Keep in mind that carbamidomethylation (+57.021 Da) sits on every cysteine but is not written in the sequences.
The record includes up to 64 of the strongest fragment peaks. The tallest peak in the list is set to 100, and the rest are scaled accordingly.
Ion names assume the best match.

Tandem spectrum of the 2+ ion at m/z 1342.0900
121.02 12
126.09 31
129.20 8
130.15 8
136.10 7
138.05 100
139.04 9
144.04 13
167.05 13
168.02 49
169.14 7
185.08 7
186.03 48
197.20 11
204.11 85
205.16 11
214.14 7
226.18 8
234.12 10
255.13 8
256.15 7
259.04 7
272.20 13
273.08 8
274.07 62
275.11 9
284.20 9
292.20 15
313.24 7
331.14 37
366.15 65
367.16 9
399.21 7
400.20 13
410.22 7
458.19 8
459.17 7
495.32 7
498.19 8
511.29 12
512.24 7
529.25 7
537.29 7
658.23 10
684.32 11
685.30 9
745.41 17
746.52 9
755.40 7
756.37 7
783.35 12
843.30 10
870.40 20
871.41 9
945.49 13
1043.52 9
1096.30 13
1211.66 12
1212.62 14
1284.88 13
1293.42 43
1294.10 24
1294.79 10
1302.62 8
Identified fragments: 234.12 (y2); 331.14 (y3); 498.19 (y4); 843.30 (y7); 1043.52 (y9); 1284.88 (y22^2); 272.20 (b2); 458.19 (b3); 684.32 (b5); 783.35 (b6); 870.40 (b7); 1096.30 (b9); 1211.66 (b10); 129.20 (y1-H2O); 313.24 (y3-H2O); 400.20 (y4-H3PO4); 529.25 (y5-H3PO4); 658.23 (y6-H3PO4); 745.41 (y7-H3PO4); 945.49 (y9-H3PO4); 255.13 (b2-NH3); 537.29 (b4-H2O); 755.40 (a6); 1293.42 (precursor-H3PO4^2); 746.52 (y7-H3PO4 iso1); 871.41 (b7 iso1)
Peptide call: DRWPEVSPEDTQSLSLSEES(ph)PSK (98%)
PTMs: phosphorylation on S20 | Chemical formula: C110H172N29O47P | Theoretical neutral mass: 2682.1698 Da | Precursor mass error: -1.6 ppm | Bonds covered: 13 of 22 | Organism: Homo sapiens

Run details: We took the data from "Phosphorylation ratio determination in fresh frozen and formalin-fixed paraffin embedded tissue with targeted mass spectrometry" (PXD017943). This one is from Homo sapiens. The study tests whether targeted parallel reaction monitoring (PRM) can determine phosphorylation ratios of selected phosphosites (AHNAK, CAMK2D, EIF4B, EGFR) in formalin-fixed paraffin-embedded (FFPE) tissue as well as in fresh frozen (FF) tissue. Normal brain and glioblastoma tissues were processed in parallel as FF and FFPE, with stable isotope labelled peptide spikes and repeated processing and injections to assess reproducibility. The sample: material: fresh frozen brain tissue; clinical group: normal brain. MS/MS acquired on Orbitrap Fusion Lumos. MS2 resolution: low (0.5 m/z tolerance).